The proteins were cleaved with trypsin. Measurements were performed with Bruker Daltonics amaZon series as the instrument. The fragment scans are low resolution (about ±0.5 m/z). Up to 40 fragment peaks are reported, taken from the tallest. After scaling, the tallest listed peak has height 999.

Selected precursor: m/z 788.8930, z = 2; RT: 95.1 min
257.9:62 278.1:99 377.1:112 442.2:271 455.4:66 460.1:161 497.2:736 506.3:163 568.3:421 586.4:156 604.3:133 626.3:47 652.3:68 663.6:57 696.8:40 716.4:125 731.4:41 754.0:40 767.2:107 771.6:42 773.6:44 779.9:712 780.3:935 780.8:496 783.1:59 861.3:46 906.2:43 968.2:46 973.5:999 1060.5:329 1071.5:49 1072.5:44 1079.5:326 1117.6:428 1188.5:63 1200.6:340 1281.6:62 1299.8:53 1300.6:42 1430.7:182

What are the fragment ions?
278.1 = y2; 377.1 = y3; 506.3 = y4; 716.4 = y6; 973.5 = y8; 1060.5 = y9; 1117.6 = y10; 1188.5 = y11; 460.1 = b5; 604.3 = b7; 861.3 = b9; 1071.5 = b11; 1200.6 = b12; 1299.8 = b13; 1430.7 = b14; 442.2 = b5-H2O; 586.4 = b7-H2O; 1281.6 = b13-H2O; 779.9 = parent-H2O(2+); 1300.6 = b13 M+1

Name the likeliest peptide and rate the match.
1) TGVMAGSPC(cam)PIEVMK [99%]

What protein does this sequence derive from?
AMP-dependent synthetase and ligase (dsmv_0403, S7V2W1), residues 314 to 328.

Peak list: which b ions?
b5, b7, b9, b11, b12, b13 and b14.

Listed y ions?
y2, y3, y4, y6, y8, y9, y10 and y11.

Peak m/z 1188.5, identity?
The ion at m/z 1188.5 is y11, corresponding to the last 11 residues (AGSPCPIEVMK), charge 1+.